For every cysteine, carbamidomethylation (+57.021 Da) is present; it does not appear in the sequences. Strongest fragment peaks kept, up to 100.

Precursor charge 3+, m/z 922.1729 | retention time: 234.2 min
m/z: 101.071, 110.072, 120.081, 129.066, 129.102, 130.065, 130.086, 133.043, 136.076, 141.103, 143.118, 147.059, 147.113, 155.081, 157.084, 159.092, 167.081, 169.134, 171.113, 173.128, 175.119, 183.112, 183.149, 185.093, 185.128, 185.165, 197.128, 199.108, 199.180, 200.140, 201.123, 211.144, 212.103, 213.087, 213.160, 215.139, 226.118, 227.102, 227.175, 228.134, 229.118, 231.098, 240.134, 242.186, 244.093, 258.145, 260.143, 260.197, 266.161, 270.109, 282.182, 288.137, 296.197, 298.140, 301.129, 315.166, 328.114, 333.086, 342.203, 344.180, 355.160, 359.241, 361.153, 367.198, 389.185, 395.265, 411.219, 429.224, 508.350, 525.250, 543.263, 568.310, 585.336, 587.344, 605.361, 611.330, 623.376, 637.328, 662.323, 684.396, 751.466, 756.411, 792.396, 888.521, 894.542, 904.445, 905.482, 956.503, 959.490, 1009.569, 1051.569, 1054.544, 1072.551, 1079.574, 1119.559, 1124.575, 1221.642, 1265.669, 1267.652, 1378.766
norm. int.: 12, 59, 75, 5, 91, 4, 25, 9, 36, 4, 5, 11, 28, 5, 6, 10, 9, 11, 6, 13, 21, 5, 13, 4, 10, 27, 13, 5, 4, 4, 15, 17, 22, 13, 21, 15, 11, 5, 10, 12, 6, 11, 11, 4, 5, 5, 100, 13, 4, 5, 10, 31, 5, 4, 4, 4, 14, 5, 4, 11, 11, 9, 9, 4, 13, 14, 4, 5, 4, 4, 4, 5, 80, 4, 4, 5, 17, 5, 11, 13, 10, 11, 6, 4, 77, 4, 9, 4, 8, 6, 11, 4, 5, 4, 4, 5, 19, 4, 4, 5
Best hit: (+43.01)-MLTELEKALNSIIDVYHKYSLIK - almost certain, 99%
Formula: C126H206N30O37S
Bonds covered: 12 of 22
Source protein: Protein S100-A8 (S100A8, P05109)
Measured neutral mass: 2763.497 Da
Fragment annotation:
ion	m/z
immonium H	110.072
y1-H2O+	129.102
y1-NH3+	130.086
immonium Y	136.076
a1+	147.059
y1+	147.113
y2-H2O+	242.186
a2+	260.143
y2+	260.197
b2+	288.137
internal LNS	315.166
internal IID	342.203
internal LTE	344.180
b3+	389.185
internal YHK	429.224
y5-H2O+	605.361
y5+	623.376
b11++	637.328
y6+	751.466
y7+	888.521
b8+	959.490
b9-H2O+	1054.544
b9+	1072.551
y10+	1265.669
y11+	1378.766

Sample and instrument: Sample: Homo sapiens. Conditions of this sample: material: peripheral blood mononuclear cells; treatment: inflammatory stimulation; extract: cytoplasmic protein fraction; method: Q Exactive, shotgun LC-MS/MS. The proteins had been digested by trypsin. Note that fragmentation was by HCD.